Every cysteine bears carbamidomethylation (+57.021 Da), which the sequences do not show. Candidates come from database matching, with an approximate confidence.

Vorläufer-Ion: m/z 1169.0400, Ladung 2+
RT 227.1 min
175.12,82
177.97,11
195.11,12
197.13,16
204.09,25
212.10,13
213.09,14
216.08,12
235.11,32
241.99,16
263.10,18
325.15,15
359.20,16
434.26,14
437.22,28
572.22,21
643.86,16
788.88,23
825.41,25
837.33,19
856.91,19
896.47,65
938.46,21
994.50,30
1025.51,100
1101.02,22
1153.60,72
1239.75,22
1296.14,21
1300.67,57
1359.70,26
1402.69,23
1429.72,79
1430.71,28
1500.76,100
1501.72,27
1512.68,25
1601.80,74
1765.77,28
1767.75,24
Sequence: DFTEDQTAEFKEAFQLFDR (0.99)
PTMs: none
Elemental formula: C105H149N25O36
Calculated monoisotopic mass: 2336.0597 Da
Mass error: +2.5 ppm
Explained intensity: 62%
From protein: Myosin light polypeptide 6 (MYL6, P60660)
Precursor neutral mass: 2336.065 Da
Fragment ions:
  175.12 y1
  235.11 a2
  263.10 b2
  437.22 y3
  825.41 y6
  837.33 b7
  856.91 y14-NH3²⁺
  896.47 y7
  1025.51 y8
  1153.60 y9
  1300.67 y10
  1429.72 y11
  1500.76 y12
  1512.68 b13
  1601.80 y13

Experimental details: Sample from Homo sapiens. Recorded for this sample: material: colon mucosa biopsy (sigmoid); clinical group: ulcerative colitis (non-inflamed tissue); method: nanoLC C18, Q Exactive Plus, positive DDA, label-free. The experiment used HCD for fragmentation.